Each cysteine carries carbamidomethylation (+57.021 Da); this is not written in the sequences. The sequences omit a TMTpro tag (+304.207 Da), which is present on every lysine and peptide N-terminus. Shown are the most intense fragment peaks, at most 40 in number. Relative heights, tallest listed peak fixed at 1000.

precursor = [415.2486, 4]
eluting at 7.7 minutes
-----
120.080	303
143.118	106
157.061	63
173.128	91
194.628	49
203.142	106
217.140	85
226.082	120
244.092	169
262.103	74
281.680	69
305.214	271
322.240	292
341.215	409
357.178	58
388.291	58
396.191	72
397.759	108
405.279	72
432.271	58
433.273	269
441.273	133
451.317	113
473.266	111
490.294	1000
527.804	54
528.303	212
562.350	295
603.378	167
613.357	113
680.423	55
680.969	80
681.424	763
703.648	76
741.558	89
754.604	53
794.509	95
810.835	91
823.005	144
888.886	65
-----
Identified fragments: 451.317: y1, 681.424: y3, 341.215: y3(2+), 794.509: y4, 397.759: y4(2+), 441.273: y5(2+), 528.303: y7(2+), 613.357: y9(2+), 433.273: b1, 490.294: b2, 603.378: b3, 432.271: y5-H2O(2+), 473.266: b2-NH3, 405.279: a1, 244.092: internal SSS-H2O, 262.103: internal SSS, 120.080: immonium F, 305.214: intact tag
Peptide candidates:
#1 QGLSSSIFT(-18.01)K (90%)
Mods: dehydration on T9 | Theoretical neutral mass: 1656.9696 Da | Precursor error: -2.6 ppm | Explained intensity: 67% | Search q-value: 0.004 | From protein: Alpha-aminoadipic semialdehyde dehydrogenase (ALDH7A1, P49419) | Residues: 453-462 | Observed mass: 1656.965 Da | Order taken from the database: F8-T9

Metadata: Origin (species): Homo sapiens. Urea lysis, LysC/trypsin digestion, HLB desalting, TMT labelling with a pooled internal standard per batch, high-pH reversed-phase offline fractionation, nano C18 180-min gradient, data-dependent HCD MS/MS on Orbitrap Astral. Experimental condition: run type: fraction series; material: spinal cord tissue; extract: high-pH reversed-phase peptide fraction; fraction: 24. Digest: trypsin. Which instrument and fragmentation? Orbitrap Astral and HCD.